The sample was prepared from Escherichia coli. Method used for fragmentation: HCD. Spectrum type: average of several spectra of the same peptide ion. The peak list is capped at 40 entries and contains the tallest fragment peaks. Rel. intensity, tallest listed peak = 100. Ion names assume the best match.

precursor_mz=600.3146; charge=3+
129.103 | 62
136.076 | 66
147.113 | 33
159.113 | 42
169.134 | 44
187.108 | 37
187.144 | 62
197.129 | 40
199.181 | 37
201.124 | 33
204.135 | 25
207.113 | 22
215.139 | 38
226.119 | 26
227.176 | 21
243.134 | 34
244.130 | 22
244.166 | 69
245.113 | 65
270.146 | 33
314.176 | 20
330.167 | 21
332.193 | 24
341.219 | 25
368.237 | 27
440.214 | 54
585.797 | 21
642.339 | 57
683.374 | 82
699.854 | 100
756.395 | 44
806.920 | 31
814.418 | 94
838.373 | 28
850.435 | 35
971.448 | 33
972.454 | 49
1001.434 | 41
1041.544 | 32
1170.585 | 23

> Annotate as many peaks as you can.
y_1: 147.113
y_2: 204.135
y_3: 332.193
y_7: 814.418
y_9: 1041.544
y_10: 1170.585
y_10^2+: 585.797
y_11^2+: 642.339
y_12^2+: 699.854
y_13^2+: 756.395
y_14^2+: 806.920
y_15^2+: 850.435
b_2: 187.108
y_1-H2O: 129.103
b_3-H2O: 270.146
a_2: 159.113
internal-TLD: 330.167

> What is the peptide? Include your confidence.
- VSTLDLENLPRNDQGK - 0.99

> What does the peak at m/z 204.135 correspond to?
m/z 204.135, ion y_2, the last 2 residues (GK), charge 1+.